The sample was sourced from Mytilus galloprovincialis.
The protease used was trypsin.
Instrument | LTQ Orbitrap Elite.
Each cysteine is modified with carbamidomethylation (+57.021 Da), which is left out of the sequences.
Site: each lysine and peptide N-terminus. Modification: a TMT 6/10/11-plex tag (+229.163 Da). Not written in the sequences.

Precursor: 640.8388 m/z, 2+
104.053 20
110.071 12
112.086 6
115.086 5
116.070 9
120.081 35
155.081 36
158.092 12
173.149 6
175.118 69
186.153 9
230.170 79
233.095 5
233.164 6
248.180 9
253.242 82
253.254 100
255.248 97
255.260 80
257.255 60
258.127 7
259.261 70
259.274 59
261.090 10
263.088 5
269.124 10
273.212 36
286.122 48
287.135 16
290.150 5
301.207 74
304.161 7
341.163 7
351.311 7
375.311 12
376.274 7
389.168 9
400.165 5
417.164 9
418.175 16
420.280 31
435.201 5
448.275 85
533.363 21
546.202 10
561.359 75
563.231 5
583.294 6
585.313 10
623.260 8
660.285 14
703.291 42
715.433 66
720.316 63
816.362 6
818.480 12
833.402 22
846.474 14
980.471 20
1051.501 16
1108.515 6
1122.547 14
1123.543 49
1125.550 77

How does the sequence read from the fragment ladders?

The precursor appears at m/z 640.8388 with charge 2+; its neutral mass is 1279.663 Da.

From the C-terminus, the y series, with water plus one proton (19.018) as its origin:
y1 175.118: +156.100 = R
y2 304.161: +129.043 = E
y3 435.201: +131.040 = M
y5 623.260: +188.059 = tentatively G + M, order unknown
y6 720.316: +97.056 = P
y7 833.402: +113.086 = L/I
y8 980.471: +147.069 = F
From the final y ion to the full peptide (MH+): 300.20 = A with the terminal +229.16

b series (read from the N-terminus; start 1.007, a proton):
b1 301.207: +300.200 = A with the terminal +229.16
b2 448.275: +147.068 = F
b3 561.359: +113.084 = L/I
b5 715.433: +154.074 = tentatively G + P, order unknown
b6 846.474: +131.041 = M
From the end of the b ladder to the whole peptide (MH+, less water): 416.19 = a gap (residues unknown)

The complement of y 623.260 lies 57.02 from b 715.433: G

The match is the peptide AFLPGMMER. Its calculated mass is 1279.662 Da. The masses do not tell L from I, so that choice is not read from the ladders.

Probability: 99%
Annotated peaks: 104.05 imm. M, 112.09 imm. R-NH3, 120.08 imm. F, 155.08 internal PG, 158.09 y1-NH3, 175.12 y1, 230.17 intact tag, 233.10 internal ME-CO, 261.09 internal ME, 263.09 internal MM, 273.21 a1, 286.12 internal PGM, 287.14 y2-NH3, 301.21 b1, 304.16 y2, 417.16 internal PGMM, 418.18 y3-NH3, 420.28 a2, 435.20 y3, 448.28 b2, 533.36 a3, 546.20 internal PGMME, 561.36 b3, 623.26 y5, 703.29 y6-NH3, 715.43 b5, 720.32 y6, 818.48 a6, 833.40 y7, 846.47 b6, 980.47 y8